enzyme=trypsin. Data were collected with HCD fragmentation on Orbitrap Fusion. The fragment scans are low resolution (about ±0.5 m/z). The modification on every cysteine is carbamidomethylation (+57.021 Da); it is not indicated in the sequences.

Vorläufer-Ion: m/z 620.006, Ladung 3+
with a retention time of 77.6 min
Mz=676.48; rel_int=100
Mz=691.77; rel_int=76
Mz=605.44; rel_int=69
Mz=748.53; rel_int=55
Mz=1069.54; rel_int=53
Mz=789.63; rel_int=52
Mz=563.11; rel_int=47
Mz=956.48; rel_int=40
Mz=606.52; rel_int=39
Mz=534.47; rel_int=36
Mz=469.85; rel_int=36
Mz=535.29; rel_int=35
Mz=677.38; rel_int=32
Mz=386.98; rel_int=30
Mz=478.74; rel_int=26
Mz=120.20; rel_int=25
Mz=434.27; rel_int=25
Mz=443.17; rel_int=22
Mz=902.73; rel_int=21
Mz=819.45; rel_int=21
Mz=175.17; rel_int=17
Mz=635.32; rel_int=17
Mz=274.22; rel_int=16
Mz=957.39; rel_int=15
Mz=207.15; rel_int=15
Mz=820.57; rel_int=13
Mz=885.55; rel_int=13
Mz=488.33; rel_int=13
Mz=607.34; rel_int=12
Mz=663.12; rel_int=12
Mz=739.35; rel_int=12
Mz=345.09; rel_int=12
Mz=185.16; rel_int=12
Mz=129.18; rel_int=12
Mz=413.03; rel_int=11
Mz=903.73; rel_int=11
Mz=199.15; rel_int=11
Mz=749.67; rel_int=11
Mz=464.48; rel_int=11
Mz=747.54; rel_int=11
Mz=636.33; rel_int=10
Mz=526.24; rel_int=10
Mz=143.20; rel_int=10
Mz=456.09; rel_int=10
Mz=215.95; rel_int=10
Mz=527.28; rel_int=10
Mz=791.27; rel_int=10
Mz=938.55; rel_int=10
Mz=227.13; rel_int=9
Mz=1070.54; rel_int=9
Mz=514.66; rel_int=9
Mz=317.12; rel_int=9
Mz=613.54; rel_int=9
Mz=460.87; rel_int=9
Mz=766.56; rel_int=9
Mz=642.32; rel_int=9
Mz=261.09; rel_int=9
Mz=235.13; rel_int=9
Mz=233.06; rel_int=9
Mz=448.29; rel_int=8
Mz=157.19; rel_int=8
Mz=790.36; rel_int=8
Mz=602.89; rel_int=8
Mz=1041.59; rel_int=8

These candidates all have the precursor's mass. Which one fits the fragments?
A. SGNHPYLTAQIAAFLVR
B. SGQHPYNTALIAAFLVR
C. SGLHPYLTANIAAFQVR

B (SGQHPYNTALIAAFLVR). Count of matched b and y ions: 11 for A, 15 for B and 5 for C.

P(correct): 99%
Annotated peaks:
ion	m/z
immonium F	120.20
y1-H2O	157.19
y1	175.17
y2	274.22
b8-H2O(2+)	434.27
b9-H2O(2+)	469.85
b9(2+)	478.74
y4	534.47
y5	605.44
a6	642.32
b13(2+)	663.12
y6	676.48
y6 13C	677.38
y7	789.63
y8	902.73
y8 13C	903.73
b9	956.48
b9 13C	957.39
a10	1041.59
b10	1069.54
b10 13C	1070.54